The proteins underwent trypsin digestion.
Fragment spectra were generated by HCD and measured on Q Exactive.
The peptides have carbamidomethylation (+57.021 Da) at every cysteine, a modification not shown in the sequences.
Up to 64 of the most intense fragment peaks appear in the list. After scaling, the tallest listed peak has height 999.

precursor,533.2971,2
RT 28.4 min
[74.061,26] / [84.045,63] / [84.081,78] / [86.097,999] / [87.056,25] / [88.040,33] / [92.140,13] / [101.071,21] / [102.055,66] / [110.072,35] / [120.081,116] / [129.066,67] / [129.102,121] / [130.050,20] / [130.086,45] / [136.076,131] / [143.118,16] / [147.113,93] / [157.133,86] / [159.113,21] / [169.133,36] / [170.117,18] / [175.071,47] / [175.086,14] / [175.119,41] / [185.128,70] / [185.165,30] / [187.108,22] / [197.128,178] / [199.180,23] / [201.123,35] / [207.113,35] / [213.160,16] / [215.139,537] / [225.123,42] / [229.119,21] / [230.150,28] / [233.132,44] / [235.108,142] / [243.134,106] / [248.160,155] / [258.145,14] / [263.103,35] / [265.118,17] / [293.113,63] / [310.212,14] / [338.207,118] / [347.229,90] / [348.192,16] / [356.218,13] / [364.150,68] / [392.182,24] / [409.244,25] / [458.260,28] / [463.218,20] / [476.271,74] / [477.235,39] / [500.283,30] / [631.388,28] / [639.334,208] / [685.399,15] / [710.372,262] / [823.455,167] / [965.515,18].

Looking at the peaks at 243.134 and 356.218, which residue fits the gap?
gap=113.084; residue=leucine or isoleucine (L/I); residue mass=113.084

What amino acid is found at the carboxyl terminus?
K, lysine.

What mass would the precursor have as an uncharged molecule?
1064.580 Da, found by subtracting 1.00728 from the m/z and multiplying the difference by 2.

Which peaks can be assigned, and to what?
imm. T (74.061); imm. E-H2O (84.045); imm. K-NH3 (84.081); imm. L/I (86.097); a1 (102.055); y1-H2O (129.102); y1-NH3 (130.086); imm. Y (136.076); y1 (147.113); internal LA-CO (157.133); internal LA (185.128); internal VT (201.123); internal AY-CO (207.113); a2 (215.139); b2-H2O (225.123); internal EV (229.119); y2-H2O (230.150); internal AY (235.108); b2 (243.134); y2 (248.160); internal YE-CO (265.118); internal YE (293.113); b3-H2O (338.207); y3 (347.229); internal LAY (348.192); b3 (356.218); internal AYE (364.150); internal YEV (392.182); b4-H2O (409.244); y4-H2O (458.260); internal AYEV (463.218); y4 (476.271); internal LAYE (477.235); y5 (639.334); y6 (710.372); y7 (823.455)

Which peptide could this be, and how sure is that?
1. EILAYEVTK | very high

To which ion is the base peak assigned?
The ion imm. L/I gives the peak at m/z 86.097; it corresponds to the immonium ion of leucine or isoleucine.